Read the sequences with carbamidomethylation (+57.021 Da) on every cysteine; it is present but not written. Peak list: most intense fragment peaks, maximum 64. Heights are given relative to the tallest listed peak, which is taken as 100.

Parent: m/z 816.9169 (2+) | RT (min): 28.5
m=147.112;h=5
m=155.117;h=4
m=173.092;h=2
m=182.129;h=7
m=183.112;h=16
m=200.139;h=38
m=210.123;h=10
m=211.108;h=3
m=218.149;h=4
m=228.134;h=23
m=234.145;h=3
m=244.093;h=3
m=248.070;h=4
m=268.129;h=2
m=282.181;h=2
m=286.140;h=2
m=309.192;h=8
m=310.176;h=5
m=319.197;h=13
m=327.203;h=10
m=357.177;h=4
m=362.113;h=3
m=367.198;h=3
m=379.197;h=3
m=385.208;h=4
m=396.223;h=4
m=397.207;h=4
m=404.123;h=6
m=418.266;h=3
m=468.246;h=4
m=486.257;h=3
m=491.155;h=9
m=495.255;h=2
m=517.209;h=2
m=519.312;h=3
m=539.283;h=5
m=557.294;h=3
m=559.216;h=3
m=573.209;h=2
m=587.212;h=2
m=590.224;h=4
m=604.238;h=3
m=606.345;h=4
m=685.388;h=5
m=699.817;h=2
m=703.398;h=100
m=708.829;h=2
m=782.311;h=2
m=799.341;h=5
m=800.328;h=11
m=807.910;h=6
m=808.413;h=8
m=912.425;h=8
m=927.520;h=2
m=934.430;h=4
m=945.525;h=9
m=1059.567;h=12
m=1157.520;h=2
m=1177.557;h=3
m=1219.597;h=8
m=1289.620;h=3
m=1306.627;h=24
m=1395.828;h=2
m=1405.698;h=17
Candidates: {"QVVSCNEIPSTVTAK": "confident"}
Mass error: +0.2 ppm
Matched intensity: 83%
Cleavages seen: 12 of 14
Source protein: Uncharacterized protein (Fjoh_0601, A5FMD1)
Taxon: Flavobacterium johnsoniae
Order taken from the database: Q1-V2, E7-I8
Ions assigned:
m=147.112;h=5 y1
m=155.117;h=4 ?
m=173.092;h=2 internal TA
m=182.129;h=7 ?
m=183.112;h=16 ?
m=200.139;h=38 a2
m=210.123;h=10 b2-H2O
m=211.108;h=3 b2-NH3
m=218.149;h=4 y2
m=228.134;h=23 b2
m=234.145;h=3 ?
m=244.093;h=3 internal NE
m=248.070;h=4 internal SC
m=268.129;h=2 internal PST-H2O
m=282.181;h=2 ?
m=286.140;h=2 internal PST
m=309.192;h=8 b3-H2O
m=310.176;h=5 b3-NH3
m=319.197;h=13 y3
m=327.203;h=10 b3
m=357.177;h=4 internal NEI
m=362.113;h=3 internal SCN
m=367.198;h=3 ?
m=379.197;h=3 ?
m=385.208;h=4 internal PSTV
m=396.223;h=4 b4-H2O
m=397.207;h=4 b4-NH3
m=404.123;h=6 internal CNE
m=418.266;h=3 y4
m=468.246;h=4 ?
m=486.257;h=3 internal PSTVT
m=491.155;h=9 internal SCNE
m=495.255;h=2 ?
m=517.209;h=2 internal CNEI
m=519.312;h=3 y5
m=539.283;h=5 ?
m=557.294;h=3 internal PSTVTA
m=559.216;h=3 ?
m=573.209;h=2 ?
m=587.212;h=2 ?
m=590.224;h=4 ?
m=604.238;h=3 ?
m=606.345;h=4 y6
m=685.388;h=5 y7-H2O
m=699.817;h=2 ?
m=703.398;h=100 y7
m=708.829;h=2 ?
m=782.311;h=2 ?
m=799.341;h=5 b7-H2O
m=800.328;h=11 b7-NH3
m=807.910;h=6 precursor-H2O 2+
m=808.413;h=8 precursor-H2O 2+ 13C
m=912.425;h=8 b8-H2O
m=927.520;h=2 y9-H2O
m=934.430;h=4 ?
m=945.525;h=9 y9
m=1059.567;h=12 y10
m=1157.520;h=2 ?
m=1177.557;h=3 ?
m=1219.597;h=8 y11
m=1289.620;h=3 ?
m=1306.627;h=24 y12
m=1395.828;h=2 ?
m=1405.698;h=17 y13

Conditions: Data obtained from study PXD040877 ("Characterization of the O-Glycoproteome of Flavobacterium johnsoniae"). The specimen is from Flavobacterium johnsoniae UW101. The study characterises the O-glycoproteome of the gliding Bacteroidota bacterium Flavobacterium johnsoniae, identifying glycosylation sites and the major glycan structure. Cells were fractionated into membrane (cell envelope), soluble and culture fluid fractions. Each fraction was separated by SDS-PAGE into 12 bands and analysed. Experimental condition: strain: UW101; extract: SDS-PAGE gel bands, trypsin digest. Peptides were produced with trypsin as the protease. MS/MS acquired on Orbitrap Fusion Lumos.